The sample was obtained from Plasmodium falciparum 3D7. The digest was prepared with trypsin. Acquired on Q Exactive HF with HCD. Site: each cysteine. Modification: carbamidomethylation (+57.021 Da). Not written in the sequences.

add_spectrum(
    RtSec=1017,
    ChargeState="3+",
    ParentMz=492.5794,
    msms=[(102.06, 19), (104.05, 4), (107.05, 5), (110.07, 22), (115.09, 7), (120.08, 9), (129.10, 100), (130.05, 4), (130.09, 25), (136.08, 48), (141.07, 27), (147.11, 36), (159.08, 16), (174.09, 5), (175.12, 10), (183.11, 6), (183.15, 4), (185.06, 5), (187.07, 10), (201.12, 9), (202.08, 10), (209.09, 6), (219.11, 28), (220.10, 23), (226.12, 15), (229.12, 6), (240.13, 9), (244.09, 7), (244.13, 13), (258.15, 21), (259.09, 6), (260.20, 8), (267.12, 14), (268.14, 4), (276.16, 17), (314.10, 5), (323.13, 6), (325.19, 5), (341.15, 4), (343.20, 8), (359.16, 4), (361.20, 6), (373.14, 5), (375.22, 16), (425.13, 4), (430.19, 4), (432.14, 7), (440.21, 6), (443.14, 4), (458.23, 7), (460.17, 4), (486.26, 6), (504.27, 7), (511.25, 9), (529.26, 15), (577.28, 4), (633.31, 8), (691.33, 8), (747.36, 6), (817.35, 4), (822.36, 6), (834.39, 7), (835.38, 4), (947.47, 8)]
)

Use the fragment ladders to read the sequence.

The precursor at m/z 492.5794 with charge 3+ has a neutral mass of 1474.716 Da.

y ladder from the C-terminus, baseline water + proton = 19.018:
y1 147.11: +128.09 = K
y2 276.16: +129.05 = E
y3 375.22: +99.06 = V
y4 504.27: +129.05 = E
y5 633.31: +129.04 = E
y6 747.36: +114.05 = N
y7 834.39: +87.03 = S
y8 947.47: +113.08 = L/I
From: last y ion; to: whole peptide (MH+); difference: 528.25 = a gap, left open

Start at 1.007 (a proton) and follow the b series from the N-terminus:
b(n) 187.07: +186.06 = possibly W, or A + D, or E + G
b(n) 529.26: +342.19 = possibly R + W

Together the steps give (186.06 Da)(342.19 Da)LSNEEVEK, with each open stretch written as its mass. L = Leu or Ile.

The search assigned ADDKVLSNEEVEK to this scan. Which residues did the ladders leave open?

AD accounts for the 186.06 gap (calc. 186.064).
DKV accounts for the 342.19 gap (calc. 342.190).
Calculated mass 1474.715 Da; observed 1474.716 Da.

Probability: 0.99
Fragment ions: 102.06 = immonium E, 129.10 = y1-H2O, 130.09 = y1-NH3, 147.11 = y1, 159.08 = a2, 187.07 = b2, 258.15 = y2-H2O, 276.16 = y2, 343.20 = int. DKV, 359.16 = int. DDK, 373.14 = int. NEE, 375.22 = y3, 458.23 = int. DDKV, 460.17 = int. SNEE, 486.26 = y4-H2O, 504.27 = y4, 511.25 = b5-H2O, 529.26 = b5, 633.31 = y5, 747.36 = y6, 817.35 = y7-NH3, 834.39 = y7, 947.47 = y8